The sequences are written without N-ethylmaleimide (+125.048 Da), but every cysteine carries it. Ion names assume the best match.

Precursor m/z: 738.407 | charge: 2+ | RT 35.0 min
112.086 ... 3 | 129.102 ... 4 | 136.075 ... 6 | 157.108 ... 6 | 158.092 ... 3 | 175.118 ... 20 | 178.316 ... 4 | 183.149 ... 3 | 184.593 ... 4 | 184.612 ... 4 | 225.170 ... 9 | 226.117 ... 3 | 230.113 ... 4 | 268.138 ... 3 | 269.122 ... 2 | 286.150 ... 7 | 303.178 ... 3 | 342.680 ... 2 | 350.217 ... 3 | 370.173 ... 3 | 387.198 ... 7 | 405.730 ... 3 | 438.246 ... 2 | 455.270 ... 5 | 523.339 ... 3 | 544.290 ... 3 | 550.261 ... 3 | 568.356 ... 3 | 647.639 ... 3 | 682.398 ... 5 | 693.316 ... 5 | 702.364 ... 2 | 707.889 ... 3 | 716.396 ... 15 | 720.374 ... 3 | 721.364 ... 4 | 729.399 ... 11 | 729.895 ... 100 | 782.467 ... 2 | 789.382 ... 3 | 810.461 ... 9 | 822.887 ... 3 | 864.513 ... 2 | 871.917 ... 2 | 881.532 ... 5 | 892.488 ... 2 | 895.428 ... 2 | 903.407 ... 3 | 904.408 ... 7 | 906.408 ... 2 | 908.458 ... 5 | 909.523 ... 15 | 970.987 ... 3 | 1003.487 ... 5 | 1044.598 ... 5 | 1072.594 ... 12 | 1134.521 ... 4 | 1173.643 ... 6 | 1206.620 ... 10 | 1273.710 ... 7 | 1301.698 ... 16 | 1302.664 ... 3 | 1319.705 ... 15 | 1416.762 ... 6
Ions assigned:
immonium R-NH3: 112.086
immonium Y: 136.075
y1-H2O: 157.108
y1-NH3: 158.092
y1: 175.118
internal TQ: 230.113
y2-NH3: 286.150
y2: 303.178
y3-NH3: 387.198
b7++: 405.730
b4-NH3: 438.246
b4: 455.270
y4-NH3: 550.261
b5: 568.356
b6: 682.398
precursor-H2O++: 729.399
precursor-NH3++: 729.895
a7: 782.467
b7: 810.461
a8: 881.532
b8-NH3: 892.488
y7: 908.458
b8: 909.523
a9: 1044.598
b9: 1072.594
b10: 1173.643
y10: 1206.620
b11: 1301.698
y11-NH3: 1302.664
y11: 1319.705
Likeliest peptide: RIANINQVYTQR
Est. probability: 0.99
Elemental formula: C63H106N22O19; Calculated monoisotopic mass: 1474.8005 Da; Explained intensity: 69%; Bond coverage: 10 of 11; Neutral mass: 1474.799 Da

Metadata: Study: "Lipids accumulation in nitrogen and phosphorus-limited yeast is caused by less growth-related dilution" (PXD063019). Organisms in this study: Yarrowia lipolytica and Rhodotorula toruloides. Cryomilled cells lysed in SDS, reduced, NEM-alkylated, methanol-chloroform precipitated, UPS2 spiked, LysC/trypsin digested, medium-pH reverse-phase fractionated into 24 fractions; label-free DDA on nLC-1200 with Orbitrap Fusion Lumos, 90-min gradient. Conditions of this sample: strain: IFO0880; material: cells; method: label-free data-dependent acquisition, Orbitrap Fusion Lumos. Proteins were digested with trypsin. Fragmentation = HCD.